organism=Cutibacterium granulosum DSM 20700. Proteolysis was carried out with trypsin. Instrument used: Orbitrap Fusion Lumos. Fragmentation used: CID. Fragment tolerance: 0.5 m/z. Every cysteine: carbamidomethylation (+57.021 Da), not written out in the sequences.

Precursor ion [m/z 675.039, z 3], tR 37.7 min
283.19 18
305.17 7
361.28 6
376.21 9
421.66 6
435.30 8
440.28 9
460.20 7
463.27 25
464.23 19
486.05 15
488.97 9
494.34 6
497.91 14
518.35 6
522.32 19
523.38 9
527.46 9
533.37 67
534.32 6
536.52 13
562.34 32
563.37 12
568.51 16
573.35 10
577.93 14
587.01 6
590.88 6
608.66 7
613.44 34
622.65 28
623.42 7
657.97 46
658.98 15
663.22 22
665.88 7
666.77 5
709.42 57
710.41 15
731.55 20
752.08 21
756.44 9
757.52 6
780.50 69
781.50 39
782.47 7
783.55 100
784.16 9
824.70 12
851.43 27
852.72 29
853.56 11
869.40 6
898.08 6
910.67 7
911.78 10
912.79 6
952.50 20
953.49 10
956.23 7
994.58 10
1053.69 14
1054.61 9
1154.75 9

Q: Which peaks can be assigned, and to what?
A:
305.17 y(3)
376.21 y(4)
463.27 y(5)
562.34 y(6)
709.42 y(7)
780.50 y(8)
952.50 y(10)
608.66 y(18) 3+
522.32 b(5)
756.44 b(7)
869.40 b(8)
435.30 b(8) 2+
486.05 b(9) 2+
536.52 b(10) 2+
587.01 b(11) 2+
622.65 b(12) 2+
657.97 b(13) 2+
731.55 b(14) 2+
824.70 b(16) 2+
910.67 b(18) 2+
518.35 y(11)-H2O 2+
613.44 b(12)-H2O 2+
494.34 a(5)
527.46 y(11) 2+ or b(10)-H2O 2+
577.93 y(12) 2+ or b(11)-H2O 2+
1053.69 y(11) or b(10)-H2O
1154.75 y(12) or b(11)-H2O
523.38 b(5) isotope
563.37 y(6) isotope
710.41 y(7) isotope
781.50 y(8) isotope
953.49 y(10) isotope

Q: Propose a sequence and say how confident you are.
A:
1. ISALHPHITTTAAFVSATGK [confident, 99%]

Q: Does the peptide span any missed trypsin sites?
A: No, none.

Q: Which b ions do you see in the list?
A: b5, b7, b8, b9, b10, b11, b12, b13, b14, b16 and b18.